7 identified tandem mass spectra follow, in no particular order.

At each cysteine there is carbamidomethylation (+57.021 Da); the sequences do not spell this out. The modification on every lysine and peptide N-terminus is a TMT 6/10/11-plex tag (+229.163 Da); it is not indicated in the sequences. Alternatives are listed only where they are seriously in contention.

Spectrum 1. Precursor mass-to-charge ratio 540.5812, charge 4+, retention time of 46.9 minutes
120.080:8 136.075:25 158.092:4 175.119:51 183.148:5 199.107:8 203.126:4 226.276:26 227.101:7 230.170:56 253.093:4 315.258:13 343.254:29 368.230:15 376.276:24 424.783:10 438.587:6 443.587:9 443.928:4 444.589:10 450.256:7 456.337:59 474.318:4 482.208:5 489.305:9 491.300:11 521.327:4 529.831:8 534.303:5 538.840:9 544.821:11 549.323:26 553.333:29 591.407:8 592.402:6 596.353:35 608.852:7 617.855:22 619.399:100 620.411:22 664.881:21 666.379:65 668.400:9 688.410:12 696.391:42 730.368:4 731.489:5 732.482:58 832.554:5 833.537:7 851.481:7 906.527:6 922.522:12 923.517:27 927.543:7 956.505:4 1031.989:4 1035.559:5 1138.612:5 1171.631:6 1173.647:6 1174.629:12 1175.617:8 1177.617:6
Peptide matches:
1. IIYIVHDEVKDK, near certain, 99%
Chemical formula: C92[13C]12H170N19[15N]3O26 | Theoretical neutral mass: 2158.2970 Da | Source protein: Proteasome subunit alpha type-3 (PSMA3, P25788) | Order not shown by the fragments: none
Assigned peaks:
immonium Y	136.075
cleaved tag	230.170
internal HD	253.093
a_1	315.258
b_1	343.254
y_1	376.276
y_3^2	424.783
y_7^3	443.587
b_2	456.337
y_4^2	474.318
internal IYIV	489.305
y_2	491.300
y_5-H2O^2	529.831
y_5^2	538.840
a_3	591.407
y_6^2	596.353
b_3	619.399
y_7^2	664.881
b_4	732.482

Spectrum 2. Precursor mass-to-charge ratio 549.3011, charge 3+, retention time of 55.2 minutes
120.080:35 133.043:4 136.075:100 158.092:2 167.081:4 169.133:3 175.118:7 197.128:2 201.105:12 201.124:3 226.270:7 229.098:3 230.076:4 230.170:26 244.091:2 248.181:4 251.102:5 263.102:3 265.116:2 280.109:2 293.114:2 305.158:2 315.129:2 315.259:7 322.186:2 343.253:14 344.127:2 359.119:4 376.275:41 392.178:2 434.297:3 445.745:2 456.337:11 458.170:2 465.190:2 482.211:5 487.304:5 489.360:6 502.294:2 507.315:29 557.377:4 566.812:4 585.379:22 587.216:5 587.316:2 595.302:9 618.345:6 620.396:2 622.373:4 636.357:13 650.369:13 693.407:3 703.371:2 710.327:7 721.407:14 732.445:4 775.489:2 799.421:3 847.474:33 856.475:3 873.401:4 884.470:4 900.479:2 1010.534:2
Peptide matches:
1. ILEFDYEMK, near certain, 99%
Chemical formula: C71[13C]8H122N12[15N]2O21S | Theoretical neutral mass: 1644.8839 Da | Source protein: Sister chromatid cohesion protein DCC1 (DSCC1, Q9BVC3) | Order not shown by the fragments: none
Assigned peaks:
immonium F	120.080
immonium Y	136.075
cleaved tag	230.170
internal FD	263.102
internal YE-CO	265.116
internal YE	293.114
a_1	315.259
b_1	343.253
y_1	376.275
b_2	456.337
y_2	507.315
b_3	585.379
y_3-H2O	618.345
y_3	636.357
b_4	732.445
y_4	799.421
b_5	847.474
b_6	1010.534

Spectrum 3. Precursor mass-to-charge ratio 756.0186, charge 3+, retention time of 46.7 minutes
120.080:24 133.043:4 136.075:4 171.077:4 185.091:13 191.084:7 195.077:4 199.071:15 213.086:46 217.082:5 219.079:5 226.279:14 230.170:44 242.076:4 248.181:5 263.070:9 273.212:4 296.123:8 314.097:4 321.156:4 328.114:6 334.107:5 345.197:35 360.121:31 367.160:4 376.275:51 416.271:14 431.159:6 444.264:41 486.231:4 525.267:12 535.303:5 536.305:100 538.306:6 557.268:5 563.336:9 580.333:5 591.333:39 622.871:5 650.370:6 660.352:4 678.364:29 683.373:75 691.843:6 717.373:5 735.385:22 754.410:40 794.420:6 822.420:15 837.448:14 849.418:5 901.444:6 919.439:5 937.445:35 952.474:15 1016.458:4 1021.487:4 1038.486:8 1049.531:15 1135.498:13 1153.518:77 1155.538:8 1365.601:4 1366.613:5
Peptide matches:
1. DVFSGSDTDPDM(+15.99)AFCK, near certain, 99%
Chemical formula: C91[13C]8H150N20[15N]2O34S2 | Theoretical neutral mass: 2265.0335 Da | Source protein: Multifunctional procollagen lysine hydroxylase and glycosyltransferase LH3 (PLOD3, O60568) | Order not shown by the fragments: P10-D11
Assigned peaks:
immonium F	120.080
immonium C(cam)	133.043
internal DP-CO	185.091
internal M(+15.99)A-CO	191.084
internal DT-H2O	199.071
internal DP	213.086
internal DT	217.082
internal M(+15.99)A	219.079
cleaved tag	230.170
internal DM(+15.99)	263.070
internal DPD	328.114
internal DM(+15.99)A	334.107
b_1	345.197
internal PDM(+15.99)	360.121
y_1	376.275
a_2	416.271
internal PDM(+15.99)A	431.159
b_2	444.264
y_7-CH4SO^2	525.267
y_2	536.305
y_7^2	557.268
a_3	563.336
b_3	591.333
a_4	650.370
b_4-H2O	660.352
b_4	678.364
y_3	683.373
b_5-H2O	717.373
b_5	735.385
y_4	754.410
a_6	794.420
b_6	822.420
y_5-CH4SO	837.448
y_5	901.444
b_7-H2O	919.439
b_7	937.445
y_6-CH4SO	952.474
b_8	1038.486
y_7-CH4SO	1049.531
b_9-H2O	1135.498
b_9	1153.518
b_11	1365.601
b_11+i	1366.613

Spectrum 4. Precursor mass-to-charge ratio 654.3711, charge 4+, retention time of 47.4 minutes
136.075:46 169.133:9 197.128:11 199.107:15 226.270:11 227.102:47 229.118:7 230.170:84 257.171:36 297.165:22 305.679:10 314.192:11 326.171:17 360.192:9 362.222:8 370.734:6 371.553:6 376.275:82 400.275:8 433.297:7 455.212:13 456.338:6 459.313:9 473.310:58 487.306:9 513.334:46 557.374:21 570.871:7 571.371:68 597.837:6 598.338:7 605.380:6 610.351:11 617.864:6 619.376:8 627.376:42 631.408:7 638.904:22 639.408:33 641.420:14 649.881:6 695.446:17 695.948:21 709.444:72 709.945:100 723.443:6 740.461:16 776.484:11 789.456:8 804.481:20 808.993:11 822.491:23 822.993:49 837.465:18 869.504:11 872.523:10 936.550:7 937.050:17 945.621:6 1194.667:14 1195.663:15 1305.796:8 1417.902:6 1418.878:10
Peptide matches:
1. LLQGYHPNDIEKEWGK, near certain, 99%
Chemical formula: C112[13C]12H191N26[15N]3O32 | Theoretical neutral mass: 2613.4524 Da | Source protein: Dystonin (DST, Q03001) | Order not shown by the fragments: L1-L2, Q3-G4, P7-I10, E11-E13
Assigned peaks:
immonium Y	136.075
cleaved tag	230.170
y_1	376.275
y_2	433.297
b_2	456.338
y_6^2	617.864
y_3	619.376
b_4	641.420
a_5	776.484
b_5	804.481
y_10^2	837.465

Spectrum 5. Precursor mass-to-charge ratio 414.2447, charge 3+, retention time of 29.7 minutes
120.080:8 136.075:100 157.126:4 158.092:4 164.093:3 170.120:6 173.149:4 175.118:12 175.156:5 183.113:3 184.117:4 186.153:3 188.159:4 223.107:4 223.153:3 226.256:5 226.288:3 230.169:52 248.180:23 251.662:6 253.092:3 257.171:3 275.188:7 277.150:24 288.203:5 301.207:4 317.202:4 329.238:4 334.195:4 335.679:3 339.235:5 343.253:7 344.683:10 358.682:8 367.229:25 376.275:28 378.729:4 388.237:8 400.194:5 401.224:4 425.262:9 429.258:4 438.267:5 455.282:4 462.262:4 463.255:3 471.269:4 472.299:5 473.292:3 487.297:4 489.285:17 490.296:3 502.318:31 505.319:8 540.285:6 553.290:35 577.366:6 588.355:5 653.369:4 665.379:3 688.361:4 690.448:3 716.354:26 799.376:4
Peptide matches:
1. SATVIDHLR, very likely, 90%
Chemical formula: C51[13C]4H94N15[15N]O16 | Theoretical neutral mass: 1239.7138 Da | Source protein: Dimethyladenosine transferase 2, mitochondrial (TFB2M, Q9H5Q4) | Order not shown by the fragments: none
Assigned peaks:
y_1-NH3	158.092
y_1	175.118
cleaved tag	230.169
y_2	288.203
b_1	317.202
b_2	388.237
y_3	425.262
b_3-H2O	471.269
b_3	489.285
y_4	540.285
b_4	588.355
y_5	653.369

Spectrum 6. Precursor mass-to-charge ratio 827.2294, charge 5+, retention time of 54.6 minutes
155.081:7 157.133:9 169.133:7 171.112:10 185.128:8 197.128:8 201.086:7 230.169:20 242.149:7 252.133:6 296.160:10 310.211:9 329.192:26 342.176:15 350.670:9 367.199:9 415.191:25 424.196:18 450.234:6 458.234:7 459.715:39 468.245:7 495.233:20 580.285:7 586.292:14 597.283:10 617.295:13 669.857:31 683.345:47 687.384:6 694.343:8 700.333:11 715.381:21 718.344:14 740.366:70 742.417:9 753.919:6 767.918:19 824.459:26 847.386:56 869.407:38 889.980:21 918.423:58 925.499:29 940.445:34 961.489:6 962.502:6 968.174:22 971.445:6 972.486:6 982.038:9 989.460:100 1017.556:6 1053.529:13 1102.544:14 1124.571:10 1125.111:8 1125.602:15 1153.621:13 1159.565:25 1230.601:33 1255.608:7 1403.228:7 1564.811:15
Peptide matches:
1. EEETEAAIGAPPTATEGPETKPVLMALAEGPGAEGPR, near certain, 99%
Chemical formula: C173[13C]8H293N43[15N]2O62S | Theoretical neutral mass: 4131.1088 Da | Source protein: Transcription intermediary factor 1-beta (TRIM28, Q13263) | Order not shown by the fragments: E1-E3, P12-E16, P18-K21, P22-L24, G32-A33, G35-R37
Assigned peaks:
internal GP	155.081
internal AI-CO	157.133
internal PV-CO	169.133
internal IG	171.112
internal AI	185.128
internal PV	197.128
internal EA	201.086
cleaved tag	230.169
internal AIG	242.149
internal PPT	296.160
internal PVL	310.211
y_3	329.192
y_7^2	342.176
internal APPT	367.199
y_4	458.234
internal PPTAT	468.245
y_6	586.292
internal PPTATE	597.283
b_3	617.295
y_7	683.345
b_4-H2O	700.333
b_4	718.344
y_8	740.366
b_5	847.386
y_9	869.407
b_6	918.423
y_10	940.445
y_27^3	968.174
b_7-H2O	971.445
b_7	989.460
y_11	1053.529
b_8	1102.544
y_12	1124.571
y_20^2	1125.111
y_21^2	1153.621
b_9	1159.565
b_10	1230.601
y_13	1255.608
y_26^2	1403.228
y_16	1564.811

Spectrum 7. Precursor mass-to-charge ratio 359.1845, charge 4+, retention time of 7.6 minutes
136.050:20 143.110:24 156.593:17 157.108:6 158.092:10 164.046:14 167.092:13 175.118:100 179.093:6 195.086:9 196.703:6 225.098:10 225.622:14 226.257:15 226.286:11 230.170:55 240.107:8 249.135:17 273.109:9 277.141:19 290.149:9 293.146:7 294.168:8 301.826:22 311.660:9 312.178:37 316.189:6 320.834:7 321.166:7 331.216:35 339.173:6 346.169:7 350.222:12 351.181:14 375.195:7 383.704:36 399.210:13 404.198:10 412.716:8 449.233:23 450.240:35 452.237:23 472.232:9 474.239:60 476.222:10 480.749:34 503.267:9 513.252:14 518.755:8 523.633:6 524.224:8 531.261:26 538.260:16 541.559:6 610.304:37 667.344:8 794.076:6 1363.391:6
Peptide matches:
1. EDGHRPNSHR, near certain, 99%
Chemical formula: C55[13C]4H93N22[15N]O19 | Theoretical neutral mass: 1432.7123 Da | Source protein: RNA polymerase II-associated factor 1 homolog (PAF1, Q8N7H5) | Order not shown by the fragments: none
Assigned peaks:
y_2^2	156.593
y_1-H2O	157.108
y_1-NH3	158.092
internal GH-CO	167.092
y_1	175.118
internal GH	195.086
internal SH	225.098
cleaved tag	230.170
y_2-H2O	294.168
y_7^3	301.826
y_2	312.178
y_8^3	320.834
y_8^3+i	321.166
a_1	331.216
y_6-NH3^2	375.195
y_6^2	383.704
y_3	399.210
b_5-NH3^2	404.198
b_5^2	412.716
y_7^2	452.237
y_8-NH3^2	472.232
b_2	474.239
y_8^2	480.749
a_3	503.267
y_4	513.252
b_3	531.261
y_9^2	538.260
y_5	610.304

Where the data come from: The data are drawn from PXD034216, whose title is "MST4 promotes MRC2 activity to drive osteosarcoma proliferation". The biological material was derived from Homo sapiens. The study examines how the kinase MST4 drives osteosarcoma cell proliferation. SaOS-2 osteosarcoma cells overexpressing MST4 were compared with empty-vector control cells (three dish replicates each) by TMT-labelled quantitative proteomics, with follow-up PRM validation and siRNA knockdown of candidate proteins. Recorded for this sample: strain: SaOS-2; material: osteosarcoma cells; tmt mix: MST4 overexpression and empty vector control, three replicates each. Enzyme used for proteolysis: trypsin. These are HCD spectra acquired on Orbitrap Fusion.